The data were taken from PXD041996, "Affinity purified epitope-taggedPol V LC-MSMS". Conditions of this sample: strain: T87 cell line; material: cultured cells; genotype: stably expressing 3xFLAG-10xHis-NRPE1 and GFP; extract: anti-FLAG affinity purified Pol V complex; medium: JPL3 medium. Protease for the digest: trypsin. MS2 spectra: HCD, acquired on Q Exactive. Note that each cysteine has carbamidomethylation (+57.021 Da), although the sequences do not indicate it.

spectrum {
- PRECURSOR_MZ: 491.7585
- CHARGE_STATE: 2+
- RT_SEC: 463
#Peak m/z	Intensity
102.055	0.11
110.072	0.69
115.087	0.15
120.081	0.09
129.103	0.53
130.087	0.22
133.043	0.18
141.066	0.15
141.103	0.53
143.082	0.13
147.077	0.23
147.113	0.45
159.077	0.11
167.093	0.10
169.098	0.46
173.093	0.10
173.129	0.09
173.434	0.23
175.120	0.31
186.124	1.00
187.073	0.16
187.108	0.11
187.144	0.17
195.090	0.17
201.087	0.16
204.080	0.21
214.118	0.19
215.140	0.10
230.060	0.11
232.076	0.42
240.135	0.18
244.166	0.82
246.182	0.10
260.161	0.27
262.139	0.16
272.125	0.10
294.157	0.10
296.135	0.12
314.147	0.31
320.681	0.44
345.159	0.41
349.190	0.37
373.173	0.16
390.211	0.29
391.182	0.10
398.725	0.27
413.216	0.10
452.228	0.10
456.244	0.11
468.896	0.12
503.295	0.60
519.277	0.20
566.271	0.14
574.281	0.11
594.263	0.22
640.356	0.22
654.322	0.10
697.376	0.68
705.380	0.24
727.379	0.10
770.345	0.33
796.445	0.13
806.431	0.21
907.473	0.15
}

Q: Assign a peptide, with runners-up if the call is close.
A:
* ADVGHINTR	0.99

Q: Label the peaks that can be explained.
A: [(110.072, "H immonium"), (159.077, "a2"), (175.120, "y1"), (187.073, "b2"), (272.125, "internal DVG"), (294.157, "internal VGH"), (320.681, "y5^2+"), (349.190, "y6^2+"), (390.211, "y3"), (398.725, "y7^2+"), (456.244, "y8^2+"), (503.295, "y4"), (640.356, "y5"), (697.376, "y6"), (796.445, "y7")]